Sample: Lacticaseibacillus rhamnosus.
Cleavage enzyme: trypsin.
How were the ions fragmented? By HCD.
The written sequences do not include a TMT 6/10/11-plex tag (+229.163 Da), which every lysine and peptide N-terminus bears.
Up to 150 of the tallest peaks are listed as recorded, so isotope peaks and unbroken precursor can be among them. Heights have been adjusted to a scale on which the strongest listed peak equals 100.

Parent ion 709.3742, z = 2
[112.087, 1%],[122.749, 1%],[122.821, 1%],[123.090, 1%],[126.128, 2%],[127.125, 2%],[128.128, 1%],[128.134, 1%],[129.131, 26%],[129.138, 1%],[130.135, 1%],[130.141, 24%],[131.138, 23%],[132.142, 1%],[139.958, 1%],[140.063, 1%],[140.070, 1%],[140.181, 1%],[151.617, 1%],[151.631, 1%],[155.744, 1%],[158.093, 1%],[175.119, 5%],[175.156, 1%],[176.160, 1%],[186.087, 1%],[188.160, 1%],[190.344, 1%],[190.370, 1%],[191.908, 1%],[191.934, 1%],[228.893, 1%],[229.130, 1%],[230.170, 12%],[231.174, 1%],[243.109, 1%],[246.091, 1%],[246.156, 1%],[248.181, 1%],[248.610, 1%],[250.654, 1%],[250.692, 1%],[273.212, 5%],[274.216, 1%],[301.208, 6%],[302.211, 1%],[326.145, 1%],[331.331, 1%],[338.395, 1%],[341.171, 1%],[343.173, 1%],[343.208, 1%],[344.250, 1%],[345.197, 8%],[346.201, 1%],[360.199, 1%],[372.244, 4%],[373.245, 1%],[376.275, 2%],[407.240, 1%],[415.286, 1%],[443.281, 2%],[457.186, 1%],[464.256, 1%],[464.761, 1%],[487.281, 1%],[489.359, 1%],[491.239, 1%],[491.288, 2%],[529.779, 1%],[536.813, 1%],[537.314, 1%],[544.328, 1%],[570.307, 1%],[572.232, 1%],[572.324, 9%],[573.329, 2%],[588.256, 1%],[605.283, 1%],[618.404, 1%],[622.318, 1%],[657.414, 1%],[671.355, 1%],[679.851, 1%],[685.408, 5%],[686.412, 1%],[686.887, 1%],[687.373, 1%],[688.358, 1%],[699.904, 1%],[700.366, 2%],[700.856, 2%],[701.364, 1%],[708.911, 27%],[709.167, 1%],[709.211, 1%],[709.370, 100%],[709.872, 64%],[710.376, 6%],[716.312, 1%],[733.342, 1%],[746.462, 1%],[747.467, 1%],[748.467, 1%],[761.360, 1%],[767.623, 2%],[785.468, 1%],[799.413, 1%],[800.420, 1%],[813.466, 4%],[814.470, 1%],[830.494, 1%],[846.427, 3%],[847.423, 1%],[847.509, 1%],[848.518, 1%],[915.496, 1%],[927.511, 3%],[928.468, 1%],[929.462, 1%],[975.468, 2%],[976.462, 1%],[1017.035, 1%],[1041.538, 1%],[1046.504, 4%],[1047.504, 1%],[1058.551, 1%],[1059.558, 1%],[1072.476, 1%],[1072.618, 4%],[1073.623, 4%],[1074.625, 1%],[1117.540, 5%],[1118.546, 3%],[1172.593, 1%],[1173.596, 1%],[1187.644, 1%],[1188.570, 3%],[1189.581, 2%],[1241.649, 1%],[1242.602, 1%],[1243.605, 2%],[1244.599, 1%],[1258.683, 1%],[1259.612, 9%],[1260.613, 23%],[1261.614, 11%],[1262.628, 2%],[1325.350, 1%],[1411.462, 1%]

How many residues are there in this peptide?
11 residues in total.

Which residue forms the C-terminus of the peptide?
Arginine (R)

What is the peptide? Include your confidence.
AAAEIQNMNAR, 99%

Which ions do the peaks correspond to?
ion	m/z
R-NH3 immonium	112.087
reporter	126.128
reporter	127.125
reporter	128.128
reporter	128.134
reporter	129.131
reporter	129.138
reporter	130.135
reporter	130.141
reporter	131.138
reporter isotope	132.142
y1-NH3	158.093
y1	175.119
NA internal	186.087
y2-NH3	229.130
cleaved tag	230.170
cleaved tag isotope	231.174
QN internal	243.109
NM internal	246.091
y2	246.156
a1	273.212
a1 isotope	274.216
b1	301.208
b1 isotope	302.211
y3-NH3	343.173
a2	344.250
y3	360.199
b2	372.244
b2 isotope	373.245
a3	415.286
b3	443.281
y4	491.239
a4	544.328
b4	572.324
b4 isotope	573.329
y5-NH3	588.256
y5	605.283
a5	657.414
b5	685.408
b5 isotope	686.412
precursor-H2O 2+	700.366
precursor-NH3 2+	700.856
precursor-NH3 2+ isotope	701.364
precursor 2+	709.370
precursor 2+ isotope	709.872
precursor 2+ 2nd isotope	710.376
y6-NH3	716.312
y6	733.342
a6	785.468
b6	813.466
b6 isotope	814.470
y7	846.427
y7 isotope	847.423
b7	927.511
y8	975.468
y9	1046.504
y9 isotope	1047.504
b8	1058.551
b8 isotope	1059.558
y10	1117.540
y10 isotope	1118.546
b9	1172.593
b9 isotope	1173.596

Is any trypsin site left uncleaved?
No.

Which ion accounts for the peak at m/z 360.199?
The peak at m/z 360.199 comes from y3, that is, the last 3 residues (NAR), charge 1+.